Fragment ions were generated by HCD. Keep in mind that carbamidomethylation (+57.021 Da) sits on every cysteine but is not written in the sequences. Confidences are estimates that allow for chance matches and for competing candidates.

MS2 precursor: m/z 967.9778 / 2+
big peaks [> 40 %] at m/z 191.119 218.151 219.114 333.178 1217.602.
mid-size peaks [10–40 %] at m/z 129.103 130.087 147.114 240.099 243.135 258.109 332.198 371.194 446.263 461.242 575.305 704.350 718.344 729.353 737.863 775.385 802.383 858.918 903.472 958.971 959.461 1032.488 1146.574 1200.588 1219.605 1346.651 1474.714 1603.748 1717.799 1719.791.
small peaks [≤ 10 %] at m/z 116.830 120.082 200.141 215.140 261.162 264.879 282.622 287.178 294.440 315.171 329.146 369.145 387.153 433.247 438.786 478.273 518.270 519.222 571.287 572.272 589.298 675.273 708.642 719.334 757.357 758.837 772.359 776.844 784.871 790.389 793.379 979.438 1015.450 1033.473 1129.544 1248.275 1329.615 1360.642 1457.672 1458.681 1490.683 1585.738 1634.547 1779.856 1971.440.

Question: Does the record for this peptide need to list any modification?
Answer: No, none to report.

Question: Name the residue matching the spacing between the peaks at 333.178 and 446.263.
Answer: Gap: 113.085 | Match: leucine or isoleucine (L/I) | Residue mass: 113.084

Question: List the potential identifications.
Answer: AFIEQEANEKAEEIDAK
Assignment confidence: 99%

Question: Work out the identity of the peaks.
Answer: 218.151 is y(2), 219.114 is b(2), 333.178 is y(3), 1217.602 is y(11), 191.119 is a(2), 858.918 is y(15)^2, 775.385 is y(7), 802.383 is y(14)^2, 332.198 is b(3), 1717.799 is b(15), 1346.651 is y(12), 1146.574 is y(10), 575.305 is y(5), 129.103 is y(1)-H2O, 1603.748 is y(14), 147.114 is y(1), 446.263 is y(4), 959.461 is precursor-NH3^2, 461.242 is b(4), 243.135 is int(IE), 718.344 is b(6), 737.863 is y(13)^2, 1474.714 is y(13), 958.971 is precursor-H2O^2, 240.099 is int(EQ-H2O), 704.350 is y(6), 1200.588 is y(11)-NH3, 130.087 is y(1)-NH3, 371.194 is int(IEQ), 258.109 is int(EQ), 1360.642 is b(12), 1458.681 is y(13)-NH3 13C, 1585.738 is b(14)-NH3, 1457.672 is y(13)-NH3, 120.082 is immonium F, 793.379 is b(14)-NH3^2, 433.247 is a(4), 589.298 is b(5), 772.359 is b(7)-NH3, 572.272 is b(5)-NH3, 200.141 is y(2)-H2O, 1129.544 is y(10)-NH3, 1329.615 is y(12)-NH3, 369.145 is int(EQE-H2O), 571.287 is b(5)-H2O, 1015.450 is b(9)-NH3, 215.140 is int(IE-CO), 387.153 is int(EQE), 329.146 is int(QEA), 315.171 is y(3)-H2O, 261.162 is int(FI)

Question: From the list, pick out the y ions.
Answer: y1, y2, y3, y4, y5, y6, y7, y10, y11, y12, y13, y14 and y15.

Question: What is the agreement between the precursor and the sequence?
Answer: Theoretical m/z = 967.9707, thus error = +7.3 ppm.